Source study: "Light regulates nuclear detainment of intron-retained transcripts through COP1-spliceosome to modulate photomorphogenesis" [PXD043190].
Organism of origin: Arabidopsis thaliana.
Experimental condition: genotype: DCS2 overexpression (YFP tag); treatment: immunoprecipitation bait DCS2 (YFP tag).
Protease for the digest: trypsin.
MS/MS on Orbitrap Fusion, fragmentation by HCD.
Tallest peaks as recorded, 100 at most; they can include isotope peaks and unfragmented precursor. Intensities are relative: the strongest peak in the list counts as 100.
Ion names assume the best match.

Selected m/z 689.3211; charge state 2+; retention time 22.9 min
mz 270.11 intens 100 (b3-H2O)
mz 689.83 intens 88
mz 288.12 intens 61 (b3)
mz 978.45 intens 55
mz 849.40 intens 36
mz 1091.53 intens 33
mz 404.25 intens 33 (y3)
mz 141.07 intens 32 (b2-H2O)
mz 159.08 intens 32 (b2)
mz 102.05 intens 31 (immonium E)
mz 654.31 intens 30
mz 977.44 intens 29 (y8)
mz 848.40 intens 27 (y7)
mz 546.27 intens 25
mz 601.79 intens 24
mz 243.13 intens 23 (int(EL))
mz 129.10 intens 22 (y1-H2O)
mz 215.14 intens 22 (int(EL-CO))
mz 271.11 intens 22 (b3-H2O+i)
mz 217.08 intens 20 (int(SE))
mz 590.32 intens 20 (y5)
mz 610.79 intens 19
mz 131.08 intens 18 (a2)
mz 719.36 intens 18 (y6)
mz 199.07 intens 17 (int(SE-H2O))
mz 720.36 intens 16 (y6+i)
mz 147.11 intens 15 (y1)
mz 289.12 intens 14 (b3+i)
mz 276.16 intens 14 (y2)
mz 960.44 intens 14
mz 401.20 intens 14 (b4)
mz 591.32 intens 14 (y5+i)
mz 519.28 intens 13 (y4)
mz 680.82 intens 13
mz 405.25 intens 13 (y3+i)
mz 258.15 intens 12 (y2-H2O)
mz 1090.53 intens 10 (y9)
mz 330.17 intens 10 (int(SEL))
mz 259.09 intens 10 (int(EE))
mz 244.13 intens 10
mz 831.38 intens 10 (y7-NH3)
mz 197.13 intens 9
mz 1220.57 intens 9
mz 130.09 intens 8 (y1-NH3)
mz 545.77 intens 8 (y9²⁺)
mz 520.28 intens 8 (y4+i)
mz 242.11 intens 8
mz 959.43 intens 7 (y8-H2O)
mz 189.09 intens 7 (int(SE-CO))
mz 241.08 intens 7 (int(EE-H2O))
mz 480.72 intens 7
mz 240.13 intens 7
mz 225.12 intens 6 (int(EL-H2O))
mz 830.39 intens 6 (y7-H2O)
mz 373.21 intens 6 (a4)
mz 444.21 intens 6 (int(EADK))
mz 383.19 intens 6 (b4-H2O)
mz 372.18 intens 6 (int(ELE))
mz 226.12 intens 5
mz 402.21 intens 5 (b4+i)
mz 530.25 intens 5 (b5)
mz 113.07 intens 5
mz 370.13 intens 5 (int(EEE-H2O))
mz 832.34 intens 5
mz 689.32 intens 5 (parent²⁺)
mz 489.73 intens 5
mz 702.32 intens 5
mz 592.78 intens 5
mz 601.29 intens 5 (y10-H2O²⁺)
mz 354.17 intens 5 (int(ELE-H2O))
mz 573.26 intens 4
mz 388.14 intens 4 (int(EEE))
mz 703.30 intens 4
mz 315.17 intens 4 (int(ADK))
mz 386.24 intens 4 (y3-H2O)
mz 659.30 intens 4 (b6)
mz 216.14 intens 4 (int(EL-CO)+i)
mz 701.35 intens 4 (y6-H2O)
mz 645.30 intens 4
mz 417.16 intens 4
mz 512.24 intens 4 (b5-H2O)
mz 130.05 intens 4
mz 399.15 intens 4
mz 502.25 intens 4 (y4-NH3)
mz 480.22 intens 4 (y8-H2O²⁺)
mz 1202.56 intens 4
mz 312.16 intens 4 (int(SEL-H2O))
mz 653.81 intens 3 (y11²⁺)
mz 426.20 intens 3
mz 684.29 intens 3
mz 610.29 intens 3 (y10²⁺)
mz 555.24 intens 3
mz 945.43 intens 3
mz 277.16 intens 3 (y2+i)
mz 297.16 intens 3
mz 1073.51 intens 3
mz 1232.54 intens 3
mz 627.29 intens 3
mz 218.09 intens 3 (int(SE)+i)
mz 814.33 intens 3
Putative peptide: ASELEEEADKEK
Match confidence: very strong
PTMs: none
Elemental formula: C56H92N14O26
Matched intensity: 64%
Bond coverage: 11 of 11
Organism: Arabidopsis thaliana
Precursor neutral mass: 1376.628 Da
Order not shown by the fragments: none